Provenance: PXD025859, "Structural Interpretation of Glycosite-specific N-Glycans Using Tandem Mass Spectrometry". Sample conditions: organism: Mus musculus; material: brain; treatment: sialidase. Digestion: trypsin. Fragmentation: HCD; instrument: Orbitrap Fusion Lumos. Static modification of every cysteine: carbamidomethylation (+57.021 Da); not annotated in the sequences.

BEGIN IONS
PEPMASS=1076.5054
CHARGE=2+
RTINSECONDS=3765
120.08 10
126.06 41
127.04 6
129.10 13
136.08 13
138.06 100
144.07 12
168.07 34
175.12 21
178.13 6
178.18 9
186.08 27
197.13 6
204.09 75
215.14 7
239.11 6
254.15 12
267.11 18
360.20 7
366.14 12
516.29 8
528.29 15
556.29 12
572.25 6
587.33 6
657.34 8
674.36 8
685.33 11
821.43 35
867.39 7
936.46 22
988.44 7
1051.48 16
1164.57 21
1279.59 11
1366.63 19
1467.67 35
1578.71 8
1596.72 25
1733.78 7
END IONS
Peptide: LTGFHETSN[Deamidated]IN[Deamidated]DFSAGVANR
Match probability: 0.99
Molecular formula: C92H138N26O34; Calculated mass: 2150.9869 Da; Share of listed intensity explained: 51%; Cleavages seen: 15 of 19
Assignments: y1 (175.12); y3 (360.20); y5 (516.29); y6 (587.33); y7 (674.36); y8 (821.43); y9 (936.46); y10 (1051.48); y11 (1164.57); y12 (1279.59); y13 (1366.63); y14 (1467.67); y15 (1596.72); y16 (1733.78); y16^2+ (867.39); b2 (215.14); b5 (556.29); b6 (685.33); b9 (988.44); y7-17 (657.34); y15-18 (1578.71); b2-18 (197.13); b3-18 (254.15); a5 (528.29); int HE-28 (239.11); int HE (267.11); imm(F) (120.08)